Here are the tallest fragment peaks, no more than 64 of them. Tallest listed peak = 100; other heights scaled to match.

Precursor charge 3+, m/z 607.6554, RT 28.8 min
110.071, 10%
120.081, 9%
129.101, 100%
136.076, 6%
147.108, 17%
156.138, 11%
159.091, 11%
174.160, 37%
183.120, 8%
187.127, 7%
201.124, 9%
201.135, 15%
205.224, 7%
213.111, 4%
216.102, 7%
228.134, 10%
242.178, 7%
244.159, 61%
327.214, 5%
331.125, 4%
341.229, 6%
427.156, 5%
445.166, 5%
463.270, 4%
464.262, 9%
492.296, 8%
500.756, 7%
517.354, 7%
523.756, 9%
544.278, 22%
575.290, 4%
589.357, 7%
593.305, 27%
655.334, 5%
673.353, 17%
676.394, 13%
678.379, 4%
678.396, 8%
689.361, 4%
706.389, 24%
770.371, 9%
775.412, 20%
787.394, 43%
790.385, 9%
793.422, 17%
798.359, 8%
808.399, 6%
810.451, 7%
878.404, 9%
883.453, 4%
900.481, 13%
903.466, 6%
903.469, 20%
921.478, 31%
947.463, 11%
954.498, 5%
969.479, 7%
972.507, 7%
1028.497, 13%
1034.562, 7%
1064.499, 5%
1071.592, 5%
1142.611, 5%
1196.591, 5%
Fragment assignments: 673.353 -> y6; 787.394 -> y7 +N; 900.481 -> y8 +L; 228.134 -> b2 +LN; 464.262 -> b4 +VH; 593.305 -> b5 +E; 706.389 -> b6 +L; 793.422 -> b7 +S; 921.478 -> b8 +Q; 1034.562 -> b9 +L; 129.101 -> y1-H2O; 770.371 -> y7-NH3; 883.453 -> y8-NH3; 575.290 -> b5-H2O; 689.361 -> b6-NH3; 775.412 -> b7-H2O; 903.469 -> b8-H2O; 678.396 -> a6; 331.125 -> internal NES; 445.166 -> internal NESN; 110.071 -> immonium H
Candidate peptides:
1) LNVHELSQLNESNVPK (very strong, 99%)
Mods: none | Elemental formula: C78H129N23O27 | Share of listed intensity explained: 47% | Bond coverage: 8 of 15 | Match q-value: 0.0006 | Precursor neutral mass: 1819.944 Da | Residues the ladder does not order: L1-N2, V3-H4, E11-K16

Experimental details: Proteolysis was carried out with trypsin.